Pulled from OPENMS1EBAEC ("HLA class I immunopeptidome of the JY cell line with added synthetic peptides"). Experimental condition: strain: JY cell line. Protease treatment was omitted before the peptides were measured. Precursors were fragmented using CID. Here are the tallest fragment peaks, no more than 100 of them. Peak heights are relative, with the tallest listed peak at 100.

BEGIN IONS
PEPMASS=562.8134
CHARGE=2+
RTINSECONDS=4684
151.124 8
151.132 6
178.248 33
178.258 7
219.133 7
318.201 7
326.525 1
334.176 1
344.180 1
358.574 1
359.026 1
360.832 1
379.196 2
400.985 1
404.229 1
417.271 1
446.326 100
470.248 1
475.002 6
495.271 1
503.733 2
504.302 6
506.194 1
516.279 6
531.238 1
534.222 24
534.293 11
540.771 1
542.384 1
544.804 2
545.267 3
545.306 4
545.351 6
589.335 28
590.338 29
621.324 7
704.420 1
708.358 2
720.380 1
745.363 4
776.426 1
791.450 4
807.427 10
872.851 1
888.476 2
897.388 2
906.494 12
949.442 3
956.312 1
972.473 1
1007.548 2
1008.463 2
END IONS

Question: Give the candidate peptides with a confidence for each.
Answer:
1. GLYSLSSVVTV, confident, 99%

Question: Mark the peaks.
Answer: b(9) 906.49 | b(5) 534.29 | b(8) 807.43 | b(6) 621.32 | y(2) 219.13 | y(3) 318.20 | b(5)-H2O 516.28 | y(5) 504.30 | y(8) 791.45 | b(10) 1007.55 | b(9)-H2O 888.48 | b(7) 708.36 | y(7) 704.42 | b(3) 334.18 | y(4) 417.27

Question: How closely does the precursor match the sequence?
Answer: The calculated m/z equals 562.8135; accordingly, the error equals -0.2 ppm.

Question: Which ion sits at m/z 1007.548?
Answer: m/z 1007.548 is due to b(10), that is, the first 10 residues (GLYSLSSVVT), charge 1+.